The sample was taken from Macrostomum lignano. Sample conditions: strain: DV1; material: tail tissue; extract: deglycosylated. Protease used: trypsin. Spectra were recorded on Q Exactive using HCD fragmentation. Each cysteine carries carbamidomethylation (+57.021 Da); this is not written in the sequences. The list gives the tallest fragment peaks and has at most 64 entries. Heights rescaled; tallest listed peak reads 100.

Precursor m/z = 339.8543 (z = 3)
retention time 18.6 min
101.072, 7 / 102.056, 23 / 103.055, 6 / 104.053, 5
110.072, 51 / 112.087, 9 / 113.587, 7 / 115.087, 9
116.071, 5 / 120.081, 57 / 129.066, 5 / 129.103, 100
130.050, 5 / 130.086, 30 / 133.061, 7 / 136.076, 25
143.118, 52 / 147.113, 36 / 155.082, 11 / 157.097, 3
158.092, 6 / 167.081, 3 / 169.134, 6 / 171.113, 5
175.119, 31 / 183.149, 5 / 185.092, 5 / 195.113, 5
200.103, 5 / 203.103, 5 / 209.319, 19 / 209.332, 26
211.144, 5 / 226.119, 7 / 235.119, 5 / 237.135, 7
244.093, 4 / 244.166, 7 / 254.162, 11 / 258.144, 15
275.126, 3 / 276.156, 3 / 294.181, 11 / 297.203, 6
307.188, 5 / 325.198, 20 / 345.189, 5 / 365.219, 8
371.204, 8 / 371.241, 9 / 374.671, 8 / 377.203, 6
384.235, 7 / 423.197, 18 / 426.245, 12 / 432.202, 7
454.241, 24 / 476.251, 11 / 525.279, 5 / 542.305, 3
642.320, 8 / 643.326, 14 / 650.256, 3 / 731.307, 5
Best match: RPAEAQAFK
Estimated confidence: 0.99
Other possibilities: none in contention
Theoretical neutral mass: 1016.5403 Da; Precursor error: +0.7 ppm; Explained intensity: 45%; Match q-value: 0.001; Order not shown by the fragments: R1-P2
Labelled peaks: 129.103: y1-H2O, 120.081: immonium F, 147.113: y1, 130.086: y1-NH3, 454.241: b4, 102.056: immonium E, 325.198: b3, 426.245: a4, 254.162: b2, 476.251: y4-NH3, 294.181: y2, 112.087: immonium R-NH3, 365.219: y3, 101.072: immonium Q, 237.135: b2-NH3, 297.203: a3, 307.188: b3-H2O, 525.279: b5